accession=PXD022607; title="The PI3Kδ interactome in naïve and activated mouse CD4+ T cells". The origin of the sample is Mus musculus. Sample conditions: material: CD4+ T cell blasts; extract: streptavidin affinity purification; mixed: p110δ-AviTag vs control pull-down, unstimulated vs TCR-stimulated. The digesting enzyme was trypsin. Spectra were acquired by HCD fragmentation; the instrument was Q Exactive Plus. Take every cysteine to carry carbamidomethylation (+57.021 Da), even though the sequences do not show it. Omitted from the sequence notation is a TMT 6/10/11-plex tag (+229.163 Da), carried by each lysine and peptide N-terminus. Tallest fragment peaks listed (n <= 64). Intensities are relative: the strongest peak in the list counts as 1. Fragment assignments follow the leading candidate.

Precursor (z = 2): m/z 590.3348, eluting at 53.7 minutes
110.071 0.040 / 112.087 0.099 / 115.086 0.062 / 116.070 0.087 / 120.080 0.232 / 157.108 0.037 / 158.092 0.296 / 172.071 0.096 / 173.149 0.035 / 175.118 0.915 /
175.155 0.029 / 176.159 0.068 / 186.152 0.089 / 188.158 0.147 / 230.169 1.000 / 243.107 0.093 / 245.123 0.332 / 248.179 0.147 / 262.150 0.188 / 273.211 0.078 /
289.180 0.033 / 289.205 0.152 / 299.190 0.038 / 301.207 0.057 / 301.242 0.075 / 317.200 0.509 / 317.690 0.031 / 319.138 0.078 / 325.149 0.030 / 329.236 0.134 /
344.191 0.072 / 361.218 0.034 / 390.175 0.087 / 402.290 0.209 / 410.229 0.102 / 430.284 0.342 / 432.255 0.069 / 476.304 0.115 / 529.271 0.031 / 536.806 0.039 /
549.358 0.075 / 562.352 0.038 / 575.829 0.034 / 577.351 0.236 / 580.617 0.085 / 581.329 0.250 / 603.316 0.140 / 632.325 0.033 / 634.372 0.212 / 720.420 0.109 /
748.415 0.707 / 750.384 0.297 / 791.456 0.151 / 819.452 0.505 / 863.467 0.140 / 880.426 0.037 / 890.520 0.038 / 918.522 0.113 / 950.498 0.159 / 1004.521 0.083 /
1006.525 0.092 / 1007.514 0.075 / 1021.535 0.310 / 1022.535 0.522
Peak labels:
- imm R-NH3, 112.09
- imm F, 120.08
- y1-H2O, 157.11
- y1-NH3, 158.09
- internal GN, 172.07
- y1, 175.12
- whole tag, 230.17
- internal GNA, 243.11
- y2-NH3, 245.12
- y2, 262.15
- a1, 289.21
- b1, 317.20
- internal FGN, 319.14
- y3-NH3, 344.19
- y3, 361.22
- internal FGNA, 390.18
- a2, 402.29
- b2, 430.28
- y4, 432.26
- y5-NH3, 529.27
- a3, 549.36
- b3, 577.35
- precursor-H2O^2, 581.33
- y6, 603.32
- b4, 634.37
- a5, 720.42
- b5, 748.42
- y7, 750.38
- a6, 791.46
- b6, 819.45
- y8, 863.47
- a7, 890.52
- b7, 918.52
Interpretation: SIFGNAVSR (prob. 99%)
Molecular formula: C49[13C]4H87N14[15N]O15
Error: -5.1 ppm
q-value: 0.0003